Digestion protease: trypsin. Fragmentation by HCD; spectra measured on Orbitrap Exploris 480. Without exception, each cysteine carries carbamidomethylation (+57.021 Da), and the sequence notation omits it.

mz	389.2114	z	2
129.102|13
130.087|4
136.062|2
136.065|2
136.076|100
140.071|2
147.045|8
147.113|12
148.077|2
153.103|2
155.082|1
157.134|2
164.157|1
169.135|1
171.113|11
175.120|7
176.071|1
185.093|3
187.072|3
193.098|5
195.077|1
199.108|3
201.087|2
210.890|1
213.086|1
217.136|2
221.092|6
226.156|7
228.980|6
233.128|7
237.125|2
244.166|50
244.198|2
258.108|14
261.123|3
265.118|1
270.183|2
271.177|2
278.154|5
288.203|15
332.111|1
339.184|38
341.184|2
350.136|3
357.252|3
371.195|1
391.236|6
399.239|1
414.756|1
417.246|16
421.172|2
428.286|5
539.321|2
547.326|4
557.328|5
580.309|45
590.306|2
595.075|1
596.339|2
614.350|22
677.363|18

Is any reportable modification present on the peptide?
No, nothing to report.

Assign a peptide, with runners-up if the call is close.
YGEALPK (firm)

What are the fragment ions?
129.102: y1-H2O; 130.087: y1-NH3; 136.076: Y immonium; 147.113: y1; 187.072: int. GE; 193.098: a2; 201.087: int. EA; 221.092: b2; 226.156: y2-H2O; 244.166: y2; 258.108: int. GEA; 350.136: b3; 357.252: y3; 371.195: int. GEAL; 421.172: b4; 428.286: y4; 539.321: y5-H2O; 557.328: y5; 596.339: y6-H2O; 614.350: y6

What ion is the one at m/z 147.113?
Peak at m/z 147.113, assigned y1: the last residue (K), charge 1+.

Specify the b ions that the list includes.
b2, b3 and b4.